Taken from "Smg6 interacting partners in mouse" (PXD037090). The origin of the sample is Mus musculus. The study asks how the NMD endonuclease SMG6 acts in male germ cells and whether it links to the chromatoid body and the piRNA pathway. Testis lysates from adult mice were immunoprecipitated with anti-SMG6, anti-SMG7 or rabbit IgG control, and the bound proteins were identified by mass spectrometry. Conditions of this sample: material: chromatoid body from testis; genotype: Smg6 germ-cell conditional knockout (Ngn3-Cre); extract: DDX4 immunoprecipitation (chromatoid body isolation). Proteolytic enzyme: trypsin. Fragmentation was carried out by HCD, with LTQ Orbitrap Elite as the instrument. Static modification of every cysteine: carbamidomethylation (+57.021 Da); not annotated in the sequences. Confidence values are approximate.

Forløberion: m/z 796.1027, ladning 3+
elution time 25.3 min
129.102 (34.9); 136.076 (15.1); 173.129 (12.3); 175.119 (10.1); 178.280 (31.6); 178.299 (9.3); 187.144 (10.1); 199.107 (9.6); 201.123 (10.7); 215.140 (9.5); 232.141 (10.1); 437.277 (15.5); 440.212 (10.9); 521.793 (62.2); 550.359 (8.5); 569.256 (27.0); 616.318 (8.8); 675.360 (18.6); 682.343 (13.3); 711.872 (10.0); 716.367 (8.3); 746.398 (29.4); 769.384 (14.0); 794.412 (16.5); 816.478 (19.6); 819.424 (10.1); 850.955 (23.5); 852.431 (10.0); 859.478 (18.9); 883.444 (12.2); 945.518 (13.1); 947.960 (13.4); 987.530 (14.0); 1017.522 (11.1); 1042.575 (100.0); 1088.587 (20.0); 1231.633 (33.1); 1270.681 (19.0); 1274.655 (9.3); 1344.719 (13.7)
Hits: {"MKTILSNQTVDIPENVEITLK": "90%"}
Mods: none | Calculated monoisotopic mass: 2385.2825 Da | Precursor error: +1.6 ppm | Bonds covered: 6 of 20 | Stretches of unproven order: M1-T9, N15-K21
Identified fragments:
129.102 → y1-H2O
440.212 → PENV internal
521.793 → y9 2+
569.256 → PENVE internal
616.318 → b11 2+
816.478 → y7
883.444 → b16-H2O 2+
945.518 → y8
1017.522 → b9
1042.575 → y9
1231.633 → b11
1270.681 → y11
1344.719 → b12